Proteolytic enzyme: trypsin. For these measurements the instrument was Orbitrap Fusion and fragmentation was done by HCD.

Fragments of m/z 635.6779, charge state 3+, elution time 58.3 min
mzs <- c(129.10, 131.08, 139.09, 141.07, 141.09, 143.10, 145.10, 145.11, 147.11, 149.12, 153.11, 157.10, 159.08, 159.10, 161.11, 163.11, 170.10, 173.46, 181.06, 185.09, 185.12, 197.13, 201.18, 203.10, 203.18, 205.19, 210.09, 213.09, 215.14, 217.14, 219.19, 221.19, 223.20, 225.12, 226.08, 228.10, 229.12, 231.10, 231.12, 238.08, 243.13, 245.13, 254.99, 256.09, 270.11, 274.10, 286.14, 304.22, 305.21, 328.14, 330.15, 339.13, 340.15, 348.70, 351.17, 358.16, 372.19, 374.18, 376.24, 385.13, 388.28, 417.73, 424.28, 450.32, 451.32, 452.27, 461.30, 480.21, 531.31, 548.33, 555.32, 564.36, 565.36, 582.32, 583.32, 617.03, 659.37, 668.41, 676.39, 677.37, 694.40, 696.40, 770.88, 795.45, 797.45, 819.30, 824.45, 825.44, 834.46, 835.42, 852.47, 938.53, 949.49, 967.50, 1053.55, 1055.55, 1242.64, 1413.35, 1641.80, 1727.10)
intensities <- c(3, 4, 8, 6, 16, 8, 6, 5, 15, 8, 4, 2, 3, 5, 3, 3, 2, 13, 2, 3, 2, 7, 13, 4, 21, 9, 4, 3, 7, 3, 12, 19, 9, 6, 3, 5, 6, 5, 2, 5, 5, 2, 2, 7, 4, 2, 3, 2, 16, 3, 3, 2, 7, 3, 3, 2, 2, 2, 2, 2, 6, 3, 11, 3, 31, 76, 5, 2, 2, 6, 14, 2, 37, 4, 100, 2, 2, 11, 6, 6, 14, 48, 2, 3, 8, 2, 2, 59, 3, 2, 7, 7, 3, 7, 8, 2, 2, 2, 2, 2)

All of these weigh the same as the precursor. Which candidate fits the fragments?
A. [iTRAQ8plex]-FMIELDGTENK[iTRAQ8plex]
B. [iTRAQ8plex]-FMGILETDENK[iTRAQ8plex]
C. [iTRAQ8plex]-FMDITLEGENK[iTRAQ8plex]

[iTRAQ8plex]-FMIELDGTENK[iTRAQ8plex], candidate A.

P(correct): 99%
Peak identities: 451.32 y1, 565.36 y2, 694.40 y3, 795.45 y4, 852.47 y5, 967.50 y6, 452.27 b1, 583.32 b2, 696.40 b3, 825.44 b4, 938.53 b5, 1053.55 b6, 548.33 y2-NH3, 676.39 y3-H2O, 677.37 y3-NH3, 834.46 y5-H2O, 417.73 y5-H2O^2, 949.49 y6-H2O, 424.28 a1, 555.32 a2, 668.41 a3, 797.45 a4, 131.08 int(GT-CO), 141.07 int(GT-H2O), 159.08 int(GT), 203.10 int(TE-CO), 213.09 int(TE-H2O), 215.14 int(IE-CO), 217.14 int(MI-CO), 225.12 int(IE-H2O), 229.12 int(LD), 231.10 int(TE), 243.13 int(IE), 245.13 int(MI), 256.09 int(DGT-H2O), 274.10 int(DGT), 286.14 int(LDG), 340.15 int(ELD-H2O), 358.16 int(ELD)